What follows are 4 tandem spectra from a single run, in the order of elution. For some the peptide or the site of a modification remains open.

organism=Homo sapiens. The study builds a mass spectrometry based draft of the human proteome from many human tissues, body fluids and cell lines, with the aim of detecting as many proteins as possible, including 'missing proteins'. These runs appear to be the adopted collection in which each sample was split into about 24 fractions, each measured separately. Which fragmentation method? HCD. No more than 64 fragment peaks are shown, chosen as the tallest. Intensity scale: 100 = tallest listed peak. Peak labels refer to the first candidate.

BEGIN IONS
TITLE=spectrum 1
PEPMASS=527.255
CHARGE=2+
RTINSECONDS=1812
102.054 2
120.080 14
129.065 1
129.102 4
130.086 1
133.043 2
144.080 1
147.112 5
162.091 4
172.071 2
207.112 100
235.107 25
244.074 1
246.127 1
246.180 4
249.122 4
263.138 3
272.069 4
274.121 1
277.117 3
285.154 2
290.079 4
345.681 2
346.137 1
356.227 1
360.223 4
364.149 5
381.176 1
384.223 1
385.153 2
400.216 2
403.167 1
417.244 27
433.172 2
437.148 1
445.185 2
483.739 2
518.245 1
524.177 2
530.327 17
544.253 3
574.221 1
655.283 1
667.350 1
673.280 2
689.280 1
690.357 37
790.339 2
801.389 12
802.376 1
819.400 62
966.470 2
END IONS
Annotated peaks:
  147.11 y(1) +K
  246.18 y(2) +V
  360.22 y(3) +N
  417.24 y(4) +G
  530.33 y(5) +I
  690.36 y(6) +C[Carbamidomethyl]
  345.68 y(6)^2
  819.40 y(7) +E
  966.47 y(8) +F
  483.74 y(8)^2
  235.11 b(2) +SF
  364.15 b(3) +E
  524.18 b(4) +C[Carbamidomethyl]
  129.10 y(1)-H2O
  130.09 y(1)-NH3
  400.22 y(4)-NH3
  801.39 y(7)-H2O
  802.38 y(7)-NH3
  346.14 b(3)-H2O
  207.11 a(2)
  518.25 precursor-H2O^2
  172.07 int. GN
  246.13 int. C[Carbamidomethyl]I-CO
  249.12 int. FE-CO
  272.07 int. EC[Carbamidomethyl]-H2O
  274.12 int. C[Carbamidomethyl]I
  277.12 int. FE
  285.15 int. IGN
  290.08 int. EC[Carbamidomethyl]
  384.22 int. IGNV
  437.15 int. FEC[Carbamidomethyl]
  445.19 int. C[Carbamidomethyl]IGN
  102.05 immonium E
  120.08 immonium F
  133.04 immonium C(cam)
First choice: SFEC[Carbamidomethyl]IGNVK - confident
Chemical formula: C45H72N12O15S | Protein: Alcohol dehydrogenase class-3 (ADH5, P11766) | Precursor neutral mass: 1052.495 Da

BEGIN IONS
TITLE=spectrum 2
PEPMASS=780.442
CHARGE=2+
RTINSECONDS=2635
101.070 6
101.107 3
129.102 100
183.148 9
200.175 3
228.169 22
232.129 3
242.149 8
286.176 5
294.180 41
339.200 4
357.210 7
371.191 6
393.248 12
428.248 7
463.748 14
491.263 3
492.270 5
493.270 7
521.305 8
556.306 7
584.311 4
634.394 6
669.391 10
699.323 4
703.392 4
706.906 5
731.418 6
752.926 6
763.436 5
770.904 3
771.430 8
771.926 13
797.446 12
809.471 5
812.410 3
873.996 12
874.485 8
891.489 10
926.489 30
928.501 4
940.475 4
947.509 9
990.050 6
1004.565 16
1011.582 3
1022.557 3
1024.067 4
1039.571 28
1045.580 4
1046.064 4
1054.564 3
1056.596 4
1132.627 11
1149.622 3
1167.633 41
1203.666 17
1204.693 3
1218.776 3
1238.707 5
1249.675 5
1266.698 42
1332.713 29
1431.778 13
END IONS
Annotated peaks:
  294.18 y(2) +KF
  393.25 y(3) +V
  521.31 y(4) +Q
  634.39 y(5) +L
  763.44 y(6) +E
  891.49 y(7) +Q
  1004.57 y(8) +L
  1132.63 y(9) +Q
  1203.67 y(10) +A
  1332.71 y(11) +E
  1431.78 y(12) +V
  228.17 b(2) +KV
  357.21 b(3) +E
  428.25 b(4) +A
  556.31 b(5) +Q
  669.39 b(6) +L
  797.45 b(7) +Q
  926.49 b(8) +E
  463.75 b(8)^2
  1039.57 b(9) +L
  1167.63 b(10) +Q
  1266.70 b(11) +V
  339.20 b(3)-H2O
  1149.62 b(10)-H2O
  1249.68 b(11)-NH3
  101.11 a(1)
  200.18 a(2)
  1011.58 a(9)
  1238.71 a(11)
  771.43 precursor-H2O^2
  771.93 precursor-NH3^2
  242.15 int. QL
  371.19 int. LQE
  101.07 immonium Q
First choice: KVEAQLQELQVKF - confident
Chemical formula: C71H118N18O21 | Protein: Myosin-9 (MYH9, P35579) | Precursor neutral mass: 1558.869 Da

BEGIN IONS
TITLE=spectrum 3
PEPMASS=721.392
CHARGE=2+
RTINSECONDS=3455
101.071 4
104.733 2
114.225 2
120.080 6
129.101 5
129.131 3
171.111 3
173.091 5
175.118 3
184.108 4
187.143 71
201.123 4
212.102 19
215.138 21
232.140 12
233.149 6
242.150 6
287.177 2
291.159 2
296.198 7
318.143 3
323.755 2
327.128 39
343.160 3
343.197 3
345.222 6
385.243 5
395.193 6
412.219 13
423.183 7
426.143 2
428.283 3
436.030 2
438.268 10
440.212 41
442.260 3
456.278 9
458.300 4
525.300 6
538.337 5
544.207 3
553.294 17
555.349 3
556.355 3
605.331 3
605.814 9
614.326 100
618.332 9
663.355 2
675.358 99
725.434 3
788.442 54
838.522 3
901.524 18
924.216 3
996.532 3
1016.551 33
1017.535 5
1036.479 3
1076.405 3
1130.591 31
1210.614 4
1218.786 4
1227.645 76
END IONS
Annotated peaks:
  175.12 y(1) +R
  232.14 y(2) +G
  345.22 y(3) +I
  618.33 y(5) +C[Carbamidomethyl]I
  675.36 y(6) +G
  788.44 y(7) +I
  901.52 y(8) +L
  1016.55 y(9) +D
  1130.59 y(10) +N
  1227.65 y(11) +P
  614.33 y(11)^2
  215.14 b(2) +TI
  1210.61 y(11)-NH3
  605.81 y(11)-NH3^2
  187.14 a(2)
  171.11 int. IG
  184.11 int. PN-CO
  212.10 int. PN
  327.13 int. PND
  343.16 int. NDL
  440.21 int. IPND
  553.29 int. PNDLI
First choice: TIPNDLIGC[Carbamidomethyl]IIGR - tentative or TIPNN[Deamidated]LIGC[Carbamidomethyl]IIGR - doubtful
The fragments do not clearly separate these candidates.
Precursor neutral mass: 1440.769 Da

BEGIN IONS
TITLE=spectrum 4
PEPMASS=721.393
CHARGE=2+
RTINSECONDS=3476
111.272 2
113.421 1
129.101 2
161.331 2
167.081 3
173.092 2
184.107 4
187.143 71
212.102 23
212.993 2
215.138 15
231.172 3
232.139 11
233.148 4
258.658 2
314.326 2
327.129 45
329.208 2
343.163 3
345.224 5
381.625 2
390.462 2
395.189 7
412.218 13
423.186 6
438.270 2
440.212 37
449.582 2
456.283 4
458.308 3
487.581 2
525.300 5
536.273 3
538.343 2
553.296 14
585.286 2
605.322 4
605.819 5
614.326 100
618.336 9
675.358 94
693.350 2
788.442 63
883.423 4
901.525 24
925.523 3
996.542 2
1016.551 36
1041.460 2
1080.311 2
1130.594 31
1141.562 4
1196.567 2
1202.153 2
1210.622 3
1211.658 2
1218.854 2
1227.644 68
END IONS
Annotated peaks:
  232.14 y(2) +GR
  345.22 y(3) +I
  458.31 y(4) +I
  618.34 y(5) +C[Carbamidomethyl]
  675.36 y(6) +G
  788.44 y(7) +I
  901.53 y(8) +L
  1016.55 y(9) +D
  1130.59 y(10) +N
  1227.64 y(11) +P
  614.33 y(11)^2
  215.14 b(2) +TI
  1210.62 y(11)-NH3
  605.32 y(11)-H2O^2
  605.82 y(11)-NH3^2
  187.14 a(2)
  184.11 int. PN-CO
  212.10 int. PN
  327.13 int. PND
  440.21 int. IPND
  553.30 int. PNDLI
First choice: TIPNDLIGC[Carbamidomethyl]IIGR - confident
Chemical formula: C62H108N18O19S | Precursor neutral mass: 1440.771 Da